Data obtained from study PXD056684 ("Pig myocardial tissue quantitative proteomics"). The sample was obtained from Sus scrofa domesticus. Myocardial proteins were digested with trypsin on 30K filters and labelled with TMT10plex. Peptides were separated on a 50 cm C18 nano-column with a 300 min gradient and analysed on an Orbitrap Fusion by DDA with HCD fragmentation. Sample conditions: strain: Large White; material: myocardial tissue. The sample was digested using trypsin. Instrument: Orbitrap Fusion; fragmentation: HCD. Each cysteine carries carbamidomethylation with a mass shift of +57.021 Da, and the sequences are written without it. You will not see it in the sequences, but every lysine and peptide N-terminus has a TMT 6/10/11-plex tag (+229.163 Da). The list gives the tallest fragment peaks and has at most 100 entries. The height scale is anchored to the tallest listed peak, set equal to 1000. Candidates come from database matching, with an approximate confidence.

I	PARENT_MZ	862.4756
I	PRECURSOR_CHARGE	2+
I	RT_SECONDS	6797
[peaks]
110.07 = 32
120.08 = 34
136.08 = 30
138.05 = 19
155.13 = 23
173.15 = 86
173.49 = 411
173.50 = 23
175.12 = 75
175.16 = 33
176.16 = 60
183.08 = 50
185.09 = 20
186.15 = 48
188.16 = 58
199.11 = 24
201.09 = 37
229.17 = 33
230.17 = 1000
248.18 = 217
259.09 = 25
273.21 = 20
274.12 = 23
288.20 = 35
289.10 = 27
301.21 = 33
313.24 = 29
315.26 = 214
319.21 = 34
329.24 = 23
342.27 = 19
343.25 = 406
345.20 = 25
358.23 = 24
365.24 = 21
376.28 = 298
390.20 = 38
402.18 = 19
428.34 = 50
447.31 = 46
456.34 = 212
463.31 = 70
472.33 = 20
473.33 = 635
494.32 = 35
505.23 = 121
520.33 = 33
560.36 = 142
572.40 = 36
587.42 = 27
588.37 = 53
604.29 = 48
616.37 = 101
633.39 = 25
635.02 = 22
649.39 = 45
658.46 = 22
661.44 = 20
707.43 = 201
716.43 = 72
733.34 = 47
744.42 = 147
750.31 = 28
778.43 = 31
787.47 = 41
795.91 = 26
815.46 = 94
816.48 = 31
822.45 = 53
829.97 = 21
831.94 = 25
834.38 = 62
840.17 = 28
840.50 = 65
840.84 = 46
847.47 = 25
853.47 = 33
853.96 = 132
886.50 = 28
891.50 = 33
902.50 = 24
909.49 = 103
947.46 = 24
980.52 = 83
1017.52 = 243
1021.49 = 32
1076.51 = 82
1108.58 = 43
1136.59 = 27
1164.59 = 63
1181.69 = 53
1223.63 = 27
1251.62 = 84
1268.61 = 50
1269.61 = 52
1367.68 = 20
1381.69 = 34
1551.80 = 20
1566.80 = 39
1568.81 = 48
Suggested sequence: LICQASDFSPK
Est. probability: 0.99
Other contenders: none
Matched intensity: 62%
Cleavages seen: 10 of 10
Observed mass: 1722.937 Da
Stretches of unproven order: none
Ion assignments: F immonium (120.08) | int(SP) (185.09) | whole tag (230.17) | int(IC) (274.12) | int(CQ) (289.10) | a1 (315.26) | b1 (343.25) | y1 (376.28) | int(ICQ) (402.18) | a2 (428.34) | b2 (456.34) | y2 (473.33) | y3 (560.36) | a3 (588.37) | b3 (616.37) | y4 (707.43) | a4 (716.43) | b4 (744.42) | a5 (787.47) | b5 (815.46) | y5 (822.45) | precursor-18^2 (853.47) | precursor-17^2 (853.96) | b6 (902.50) | y6 (909.49) | y7 (980.52) | b7 (1017.52) | y8 (1108.58) | a8 (1136.59) | b8 (1164.59) | a9 (1223.63) | b9 (1251.62) | y9 (1268.61) | y9 isotope (1269.61) | y10 (1381.69)